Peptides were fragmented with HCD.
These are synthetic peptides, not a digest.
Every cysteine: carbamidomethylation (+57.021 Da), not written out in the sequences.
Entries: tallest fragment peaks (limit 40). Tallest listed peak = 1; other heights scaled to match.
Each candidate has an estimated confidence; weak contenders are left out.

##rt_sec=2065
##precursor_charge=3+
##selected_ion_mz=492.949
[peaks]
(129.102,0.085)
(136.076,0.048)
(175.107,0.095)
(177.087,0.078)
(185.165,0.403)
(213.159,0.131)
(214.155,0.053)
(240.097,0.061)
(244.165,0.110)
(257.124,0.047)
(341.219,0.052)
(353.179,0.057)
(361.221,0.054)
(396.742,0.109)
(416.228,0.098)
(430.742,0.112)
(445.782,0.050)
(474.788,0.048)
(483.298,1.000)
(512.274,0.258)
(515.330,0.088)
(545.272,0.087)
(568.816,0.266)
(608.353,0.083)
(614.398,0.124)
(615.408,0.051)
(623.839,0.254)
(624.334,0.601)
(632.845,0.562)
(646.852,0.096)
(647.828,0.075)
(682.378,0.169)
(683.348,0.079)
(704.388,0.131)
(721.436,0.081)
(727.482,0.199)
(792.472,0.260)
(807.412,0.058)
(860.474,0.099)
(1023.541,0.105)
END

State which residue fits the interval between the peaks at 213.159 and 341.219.
The peaks are 128.060 apart, matching glutamine (Q) with residue mass 128.059.

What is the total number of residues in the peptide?
Number of residues: 12.

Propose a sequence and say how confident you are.
LVQLYGVCIQRK
Certainty: almost certain, 99%
Other contenders: -

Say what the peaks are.
y10-NH3++	624.334
y10++	632.845
a2	185.165
y9++	568.816
y8++	512.274
y11++	682.378
b2	213.159
y5	704.388
y7++	430.742
y8	1023.541
y7	860.474
y1-H2O	129.102
b3	341.219
Y immonium	136.076

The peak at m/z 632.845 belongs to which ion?
It is y10++ at m/z 632.845: the last 10 residues (QLYGVCIQRK), charge 2+.

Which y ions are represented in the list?
y5, y7, y8, y9, y10 and y11.

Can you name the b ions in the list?
b2 and b3.